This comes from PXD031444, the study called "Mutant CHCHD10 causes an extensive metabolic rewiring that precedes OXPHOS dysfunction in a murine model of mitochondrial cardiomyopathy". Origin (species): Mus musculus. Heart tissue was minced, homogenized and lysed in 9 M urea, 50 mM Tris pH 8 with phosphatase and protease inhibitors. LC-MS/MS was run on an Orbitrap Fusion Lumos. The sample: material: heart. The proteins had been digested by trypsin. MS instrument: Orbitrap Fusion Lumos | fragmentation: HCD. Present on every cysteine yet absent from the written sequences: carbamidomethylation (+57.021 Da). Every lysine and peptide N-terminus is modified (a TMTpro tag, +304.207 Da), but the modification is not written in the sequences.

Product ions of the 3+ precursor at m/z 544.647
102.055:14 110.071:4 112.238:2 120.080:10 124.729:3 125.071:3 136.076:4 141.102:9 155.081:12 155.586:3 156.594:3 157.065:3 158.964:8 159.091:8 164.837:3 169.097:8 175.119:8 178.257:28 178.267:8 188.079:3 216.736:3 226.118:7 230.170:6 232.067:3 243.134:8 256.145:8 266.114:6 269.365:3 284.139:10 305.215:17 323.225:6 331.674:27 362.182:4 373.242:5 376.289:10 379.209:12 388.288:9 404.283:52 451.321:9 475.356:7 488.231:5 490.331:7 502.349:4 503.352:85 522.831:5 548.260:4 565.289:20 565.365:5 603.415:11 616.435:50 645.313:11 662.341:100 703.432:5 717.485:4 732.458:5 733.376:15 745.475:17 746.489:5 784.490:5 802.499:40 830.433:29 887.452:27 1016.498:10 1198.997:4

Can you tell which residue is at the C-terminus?
The residue is arginine (R).

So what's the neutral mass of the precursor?
(m/z − 1.00728) × 3 = 1630.919 Da.

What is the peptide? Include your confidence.
VVLEGPAPWGFR (firm)

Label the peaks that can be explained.
y5 at 662.34 | b2 at 503.35 | b1 at 404.28 | b3 at 616.44 | b5 at 802.50 | y7 at 830.43 | y8 at 887.45 | y5 2+ at 331.67 | y4 at 565.29 | cleaved tag at 305.22 | b4 at 745.48 | y6 at 733.38 | imm E at 102.06 | y3 at 379.21 | internal GP at 155.08 | y5-NH3 at 645.31 | y9 at 1016.50 | imm F at 120.08 | internal PW at 284.14 | a1 at 376.29 | internal PA-CO at 141.10 | internal LE at 243.13 | imm W at 159.09 | y1 at 175.12 | internal PW-CO at 256.15 | internal PA at 169.10 | internal GPA at 226.12 | a2 at 475.36 | b5-H2O at 784.49 | internal PWGF at 488.23 | y4-NH3 at 548.26 | y3-NH3 at 362.18 | a4 at 717.49

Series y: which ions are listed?
y1, y3, y4, y5, y6, y7, y8 and y9.